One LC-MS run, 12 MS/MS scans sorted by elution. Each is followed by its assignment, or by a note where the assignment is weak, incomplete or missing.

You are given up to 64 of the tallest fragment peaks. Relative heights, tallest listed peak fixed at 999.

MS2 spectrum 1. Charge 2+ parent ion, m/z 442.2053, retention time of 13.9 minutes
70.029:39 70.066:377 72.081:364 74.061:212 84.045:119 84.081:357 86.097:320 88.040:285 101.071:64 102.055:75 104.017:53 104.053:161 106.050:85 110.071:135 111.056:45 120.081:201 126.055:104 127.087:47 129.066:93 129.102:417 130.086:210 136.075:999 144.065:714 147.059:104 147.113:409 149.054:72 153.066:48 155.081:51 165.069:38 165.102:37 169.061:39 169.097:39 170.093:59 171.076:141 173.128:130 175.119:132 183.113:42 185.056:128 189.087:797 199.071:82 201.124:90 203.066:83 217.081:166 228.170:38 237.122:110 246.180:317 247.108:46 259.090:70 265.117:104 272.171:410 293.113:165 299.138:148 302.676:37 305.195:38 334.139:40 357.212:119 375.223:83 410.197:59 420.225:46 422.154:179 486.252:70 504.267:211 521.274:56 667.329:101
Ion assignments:
ion	m/z
y1 +K	147.113
y2 +V	246.180
y3 +E	375.223
y4 +E	504.267
y5 +Y	667.329
b2 +DT	217.081
y1-H2O	129.102
y1-NH3	130.086
y2-H2O	228.170
y3-H2O	357.212
y4-H2O	486.252
b2-H2O	199.071
a1	88.040
a2	189.087
internal YEE	422.154
V immonium	72.081
T immonium	74.061
E-H2O immonium	84.045
K-NH3 immonium	84.081
E immonium	102.055
Y immonium	136.075
Call: DTYEEVK [firm, 99%]
Mods: none | Explained intensity: 53% | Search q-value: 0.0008 | Stretches of unproven order: D1-T2

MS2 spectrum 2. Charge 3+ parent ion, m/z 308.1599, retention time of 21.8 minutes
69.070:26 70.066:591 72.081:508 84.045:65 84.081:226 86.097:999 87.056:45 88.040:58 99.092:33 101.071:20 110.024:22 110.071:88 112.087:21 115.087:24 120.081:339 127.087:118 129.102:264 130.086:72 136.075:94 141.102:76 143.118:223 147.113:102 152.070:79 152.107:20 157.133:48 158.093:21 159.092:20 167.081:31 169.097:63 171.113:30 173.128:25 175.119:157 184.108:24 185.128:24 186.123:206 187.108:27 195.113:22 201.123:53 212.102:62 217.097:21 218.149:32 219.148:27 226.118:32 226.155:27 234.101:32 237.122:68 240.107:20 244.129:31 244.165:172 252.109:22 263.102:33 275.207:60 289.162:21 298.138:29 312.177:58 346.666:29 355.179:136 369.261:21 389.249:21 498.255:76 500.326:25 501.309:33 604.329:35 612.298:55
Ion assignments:
ion	m/z
y1 +R	175.119
y2 +H	312.177
y3 +W	498.255
y4 +N	612.298
y5 2+ +P	355.179
y5 3+	237.122
y1-NH3	158.093
y4-NH3 2+	298.138
y5-NH3 2+	346.666
a1	87.056
a2	186.123
P immonium	70.066
V immonium	72.081
H immonium	110.071
R-NH3 immonium	112.087
W immonium	159.092
Call: NVPNWHR [firm, 99%]
Mods: none | Explained intensity: 35% | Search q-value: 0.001 | Stretches of unproven order: N1-V2

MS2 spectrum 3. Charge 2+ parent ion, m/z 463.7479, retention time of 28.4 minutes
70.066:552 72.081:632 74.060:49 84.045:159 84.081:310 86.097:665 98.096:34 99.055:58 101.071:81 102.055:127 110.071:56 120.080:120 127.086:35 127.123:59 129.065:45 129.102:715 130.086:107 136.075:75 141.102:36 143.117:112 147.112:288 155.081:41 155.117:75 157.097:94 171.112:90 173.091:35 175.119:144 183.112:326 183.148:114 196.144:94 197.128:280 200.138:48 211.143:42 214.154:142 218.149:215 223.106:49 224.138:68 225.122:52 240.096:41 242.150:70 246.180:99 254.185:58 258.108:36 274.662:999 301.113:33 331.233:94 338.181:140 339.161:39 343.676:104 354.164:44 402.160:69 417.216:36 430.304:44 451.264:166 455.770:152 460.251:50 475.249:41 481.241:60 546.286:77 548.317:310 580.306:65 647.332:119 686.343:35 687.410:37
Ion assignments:
ion	m/z
y1 +K	147.112
y2 +A	218.149
y3 +L	331.233
b3 +TVH	338.181
y1-H2O	129.102
y1-NH3	130.086
y2-H2O	200.138
b2-H2O	183.112
a1	74.060
V immonium	72.081
E-H2O immonium	84.045
K-NH3 immonium	84.081
L/I immonium	86.097
E immonium	102.055
H immonium	110.071
Call: TVHEELAK [speculative, 35%]

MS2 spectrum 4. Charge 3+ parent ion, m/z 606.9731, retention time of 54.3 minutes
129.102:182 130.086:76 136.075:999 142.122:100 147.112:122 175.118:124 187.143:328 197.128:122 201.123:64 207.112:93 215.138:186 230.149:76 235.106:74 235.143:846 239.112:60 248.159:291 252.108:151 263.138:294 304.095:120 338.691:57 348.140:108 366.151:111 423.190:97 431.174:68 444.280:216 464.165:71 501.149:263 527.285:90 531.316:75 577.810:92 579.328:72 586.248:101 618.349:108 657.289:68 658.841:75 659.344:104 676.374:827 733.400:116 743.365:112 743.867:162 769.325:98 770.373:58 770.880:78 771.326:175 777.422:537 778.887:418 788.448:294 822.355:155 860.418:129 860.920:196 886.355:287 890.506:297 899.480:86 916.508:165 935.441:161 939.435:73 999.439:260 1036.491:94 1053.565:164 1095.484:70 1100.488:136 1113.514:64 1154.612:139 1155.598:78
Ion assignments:
ion	m/z
y1 +K	147.112
y2 +T	248.159
y4 +PV	444.280
y5 +S	531.316
y6 +S	618.349
y8 +GL	788.448
y9 +Q	916.508
y10 +H	1053.565
y10 2+	527.285
y11 +T	1154.612
y11 2+	577.810
y14 2+ +CEV	743.365
y15 2+ +A	778.887
y16 2+ +Y	860.418
b2 +VY	263.138
y1-H2O	129.102
y1-NH3	130.086
y2-H2O	230.149
y9-NH3	899.480
y15-NH3 2+	770.373
a2	235.143
internal PV	197.128
internal VT	201.123
internal YA-CO	207.112
internal YA	235.106
internal TH	239.112
internal ACE	304.095
Y immonium	136.075
y14 2+ 13C	743.867
y15-NH3 2+ 13C	770.880
y16 2+ 13C	860.920
Call: VYACEVTHQGLSSPVTK [firm, 99%]
Mods: none | Explained intensity: 52% | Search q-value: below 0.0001 | Stretches of unproven order: C4-V6, G10-L11, P14-V15

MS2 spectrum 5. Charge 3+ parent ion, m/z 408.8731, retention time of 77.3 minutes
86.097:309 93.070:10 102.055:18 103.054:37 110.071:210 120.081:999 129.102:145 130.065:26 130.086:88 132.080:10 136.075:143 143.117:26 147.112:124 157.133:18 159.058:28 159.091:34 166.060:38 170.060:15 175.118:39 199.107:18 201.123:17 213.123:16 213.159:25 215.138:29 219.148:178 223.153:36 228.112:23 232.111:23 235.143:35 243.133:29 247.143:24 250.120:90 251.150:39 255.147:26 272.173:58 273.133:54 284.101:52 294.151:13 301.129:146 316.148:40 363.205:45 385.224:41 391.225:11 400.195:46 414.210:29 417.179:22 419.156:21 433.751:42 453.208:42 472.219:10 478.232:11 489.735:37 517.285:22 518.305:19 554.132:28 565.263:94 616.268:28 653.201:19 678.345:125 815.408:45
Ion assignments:
ion	m/z
y1 +K	147.112
y2 +C	250.120
y3 +L	363.205
y4 +D	478.232
y5 +S	565.263
y6 +L	678.345
y7 +H	815.408
y8 2+ +Y	489.735
b2 +FV	247.143
y1-H2O	129.102
y1-NH3	130.086
y2-H2O	232.111
a2	219.148
internal LS	201.123
internal HL-CO	223.153
internal HL	251.150
internal YH-CO	273.133
internal YH	301.129
internal LSD	316.148
internal VYH	400.195
internal YHL	414.210
internal SDLC	419.156
internal HLSD	453.208
L/I immonium	86.097
H immonium	110.071
F immonium	120.081
Y immonium	136.075
Call: FVYHLSDLCK [firm, 99%]
Mods: none | Explained intensity: 78% | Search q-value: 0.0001 | Stretches of unproven order: F1-V2

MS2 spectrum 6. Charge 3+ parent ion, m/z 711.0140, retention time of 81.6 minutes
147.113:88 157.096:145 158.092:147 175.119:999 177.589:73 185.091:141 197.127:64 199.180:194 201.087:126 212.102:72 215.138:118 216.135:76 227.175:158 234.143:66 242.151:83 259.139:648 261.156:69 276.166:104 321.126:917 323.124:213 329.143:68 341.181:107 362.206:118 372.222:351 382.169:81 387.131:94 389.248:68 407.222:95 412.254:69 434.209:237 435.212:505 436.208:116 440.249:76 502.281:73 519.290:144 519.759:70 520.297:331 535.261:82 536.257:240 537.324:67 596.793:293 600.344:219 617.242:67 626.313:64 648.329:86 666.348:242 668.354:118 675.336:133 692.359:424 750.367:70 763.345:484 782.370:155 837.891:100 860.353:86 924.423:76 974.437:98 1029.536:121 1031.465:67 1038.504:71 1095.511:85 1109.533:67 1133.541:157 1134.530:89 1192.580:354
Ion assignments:
ion	m/z
y1 +K	147.113
y2 +S	234.143
y8	860.353
y14 2+	782.370
b2 +SP	185.091
b4 +VG	341.181
b5 +V	440.249
y2-H2O	216.135
y14-CH4SO 2+	750.367
y15-NH3 2+	837.891
b7-NH3	648.329
a2	157.096
a5	412.254
Call: SPVGVQPILNEHTFCAGM[Oxidation]SK [good, 90%]
Mods: oxidation on M18 | Explained intensity: 11% | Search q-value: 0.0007 | Stretches of unproven order: S1-P2, V3-G4, P7-H12, T13-M18

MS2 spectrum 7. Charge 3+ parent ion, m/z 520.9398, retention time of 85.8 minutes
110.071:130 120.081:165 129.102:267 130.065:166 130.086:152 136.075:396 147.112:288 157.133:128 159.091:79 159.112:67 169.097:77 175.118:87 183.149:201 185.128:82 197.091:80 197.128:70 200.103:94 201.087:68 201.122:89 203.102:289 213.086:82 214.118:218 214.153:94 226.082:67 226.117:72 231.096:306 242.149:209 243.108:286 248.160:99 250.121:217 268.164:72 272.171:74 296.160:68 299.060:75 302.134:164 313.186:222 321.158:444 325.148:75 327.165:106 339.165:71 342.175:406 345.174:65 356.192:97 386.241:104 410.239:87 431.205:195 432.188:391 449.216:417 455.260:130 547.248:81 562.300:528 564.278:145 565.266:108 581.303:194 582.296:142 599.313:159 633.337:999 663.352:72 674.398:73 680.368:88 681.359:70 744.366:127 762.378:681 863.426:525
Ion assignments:
ion	m/z
y1 +K	147.112
y2 +C	250.121
y3 +A	321.158
y4 +Q	449.216
y5 +I	562.300
y6 +A	633.337
y7 +E	762.378
y8 +T	863.426
b2 +VN	214.118
b3 +Q	342.175
b4 +I	455.260
b6 +GS	599.313
y1-H2O	129.102
y1-NH3	130.086
y4-H2O	431.205
y4-NH3	432.188
y7-H2O	744.366
b2-NH3	197.091
b3-NH3	325.148
b6-H2O	581.303
b7-H2O	680.368
b7-NH3	681.359
internal AI-CO	157.133
internal AI	185.128
internal QA	200.103
internal EA	201.087
internal VT	201.122
internal TE-CO	203.102
internal TE-H2O	213.086
internal QI-CO	214.153
internal TE	231.096
internal QI	242.149
internal NQ	243.108
internal TEA	302.134
internal AIQ	313.186
internal GSVT	345.174
internal NQI	356.192
Call: VNQIGSVTEAIQACK [firm, 99%]
Mods: none | Explained intensity: 75% | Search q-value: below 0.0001 | Stretches of unproven order: V1-N2, G5-S6

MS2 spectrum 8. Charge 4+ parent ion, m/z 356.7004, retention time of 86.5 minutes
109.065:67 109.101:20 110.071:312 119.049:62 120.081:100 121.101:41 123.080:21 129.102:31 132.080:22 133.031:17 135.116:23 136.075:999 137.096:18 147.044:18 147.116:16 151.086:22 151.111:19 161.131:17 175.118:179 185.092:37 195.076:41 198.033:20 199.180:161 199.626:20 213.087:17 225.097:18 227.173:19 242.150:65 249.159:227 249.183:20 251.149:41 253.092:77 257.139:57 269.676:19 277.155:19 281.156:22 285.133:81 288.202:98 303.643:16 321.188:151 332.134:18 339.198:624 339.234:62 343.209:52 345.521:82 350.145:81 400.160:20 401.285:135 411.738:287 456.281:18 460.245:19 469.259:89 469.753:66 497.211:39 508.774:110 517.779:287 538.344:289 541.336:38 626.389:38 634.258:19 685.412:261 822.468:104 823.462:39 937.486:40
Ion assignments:
ion	m/z
y1 +R	175.118
y2 +L	288.202
y3 +L	401.285
y4 +H	538.344
y4 2+	269.676
y5 +F	685.412
y5 2+	343.209
y6 +H	822.468
y6 2+	411.738
y8 2+ +PD	517.779
y8 3+	345.521
b2 +LL	227.173
y7-H2O 2+	460.245
y8-H2O 2+	508.774
a2	199.180
internal PD-CO	185.092
internal PD	213.087
internal DH-CO	225.097
internal LY-CO	249.159
internal HL	251.149
internal DH	253.092
internal HF-CO	257.139
internal LY	277.155
internal HF	285.133
internal PDH	350.145
internal DHF	400.160
internal PDHF	497.211
H immonium	110.071
F immonium	120.081
Y immonium	136.075
Call: LLYPDHFHLLR [firm, 99%]
Mods: none | Explained intensity: 70% | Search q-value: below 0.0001 | Stretches of unproven order: P4-D5

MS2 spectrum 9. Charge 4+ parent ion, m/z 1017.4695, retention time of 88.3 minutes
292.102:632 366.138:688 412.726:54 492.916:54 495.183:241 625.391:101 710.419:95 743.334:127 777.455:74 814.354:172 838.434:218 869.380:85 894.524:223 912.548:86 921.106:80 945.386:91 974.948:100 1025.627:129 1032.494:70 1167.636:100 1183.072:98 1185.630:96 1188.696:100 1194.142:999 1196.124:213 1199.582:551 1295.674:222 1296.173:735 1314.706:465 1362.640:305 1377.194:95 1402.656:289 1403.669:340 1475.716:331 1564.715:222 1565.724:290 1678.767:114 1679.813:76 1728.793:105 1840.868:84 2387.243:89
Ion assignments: no ion series assigned
Call: unassigned

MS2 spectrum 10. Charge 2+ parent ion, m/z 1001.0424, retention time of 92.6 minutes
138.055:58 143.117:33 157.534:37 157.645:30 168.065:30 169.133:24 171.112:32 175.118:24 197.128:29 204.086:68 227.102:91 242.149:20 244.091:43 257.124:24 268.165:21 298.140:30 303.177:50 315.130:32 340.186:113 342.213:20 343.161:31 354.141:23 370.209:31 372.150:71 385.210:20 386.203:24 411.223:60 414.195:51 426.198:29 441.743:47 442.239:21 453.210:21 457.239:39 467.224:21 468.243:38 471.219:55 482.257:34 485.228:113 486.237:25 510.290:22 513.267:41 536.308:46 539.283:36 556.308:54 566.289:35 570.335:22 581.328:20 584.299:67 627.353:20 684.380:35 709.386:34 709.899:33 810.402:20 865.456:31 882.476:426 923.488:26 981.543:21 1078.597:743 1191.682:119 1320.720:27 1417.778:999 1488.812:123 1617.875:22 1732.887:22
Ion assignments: no ion series assigned
Call: no peptide assigned

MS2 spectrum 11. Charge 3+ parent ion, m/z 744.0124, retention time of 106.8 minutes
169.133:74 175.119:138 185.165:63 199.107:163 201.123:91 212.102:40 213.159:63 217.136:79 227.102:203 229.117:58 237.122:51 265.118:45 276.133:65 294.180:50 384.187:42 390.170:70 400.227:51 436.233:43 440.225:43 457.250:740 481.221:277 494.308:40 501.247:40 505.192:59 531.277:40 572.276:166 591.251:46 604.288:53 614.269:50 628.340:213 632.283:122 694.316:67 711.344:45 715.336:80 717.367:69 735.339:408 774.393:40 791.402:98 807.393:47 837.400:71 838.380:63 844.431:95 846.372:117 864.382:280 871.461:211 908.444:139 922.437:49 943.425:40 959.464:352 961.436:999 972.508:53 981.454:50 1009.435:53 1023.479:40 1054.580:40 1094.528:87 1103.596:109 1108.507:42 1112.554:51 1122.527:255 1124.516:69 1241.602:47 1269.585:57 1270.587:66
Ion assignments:
ion	m/z
y1 +R	175.119
y3 +PQ	400.227
y4 +G	457.250
y5 +D	572.276
y6 +Y	735.339
y7 +E	864.382
y8 +P	961.436
y8 2+	481.221
y9 +F	1108.507
b5	632.283
b7 +LV	844.431
b8 +D	959.464
b9 +Y	1122.527
b10 +F	1269.585
y4-NH3	440.225
y7-H2O	846.372
y8-H2O	943.425
b5-H2O	614.269
a2	217.136
a5	604.288
a9	1094.528
a10	1241.602
internal LV-CO	185.165
internal PE-CO	199.107
internal LV	213.159
internal PE	227.102
internal YSHL	501.247
internal PEYD	505.192
b10 13C	1270.587
Call: IMYSHLVDYFPEYDGPQR [firm, 99%]
Mods: none | Explained intensity: 68% | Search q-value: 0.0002 | Stretches of unproven order: I1-H5, L6-V7, P16-Q17

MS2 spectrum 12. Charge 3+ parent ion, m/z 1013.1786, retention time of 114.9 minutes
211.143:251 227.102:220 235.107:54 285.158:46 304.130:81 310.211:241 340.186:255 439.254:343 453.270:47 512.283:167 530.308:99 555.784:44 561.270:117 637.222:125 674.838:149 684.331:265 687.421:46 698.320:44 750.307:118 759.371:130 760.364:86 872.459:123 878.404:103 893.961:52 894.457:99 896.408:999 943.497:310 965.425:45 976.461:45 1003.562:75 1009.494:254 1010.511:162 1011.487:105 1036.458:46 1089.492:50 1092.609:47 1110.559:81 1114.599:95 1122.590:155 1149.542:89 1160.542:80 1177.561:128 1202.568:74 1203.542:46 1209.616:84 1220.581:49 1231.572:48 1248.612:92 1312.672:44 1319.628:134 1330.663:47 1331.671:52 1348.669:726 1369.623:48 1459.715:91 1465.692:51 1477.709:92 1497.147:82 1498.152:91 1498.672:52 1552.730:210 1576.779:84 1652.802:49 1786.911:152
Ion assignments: no ion series assigned
Call: no peptide assigned

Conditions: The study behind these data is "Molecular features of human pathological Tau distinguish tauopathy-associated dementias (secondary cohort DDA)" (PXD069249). Sample: Homo sapiens. Pathological Tau was isolated from post-mortem brain tissue of people with different tauopathies to find disease-specific molecular features. This subset compares progressive supranuclear palsy, corticobasal degeneration and Pick's disease in one brain region (Brodmann area 39). Brain homogenised, sarkosyl-insoluble fraction isolated, FASP digestion with trypsin, C18 desalting; nanoLC (120 min gradient, C18) on Q Exactive, label-free DDA with HCD. The sample: material: brain tissue, Brodmann area 39; extract: sarkosyl-insoluble fraction; clinical group: progressive supranuclear palsy. The protease here was trypsin. Instrument used: Q Exactive HF. Fragmentation used: HCD.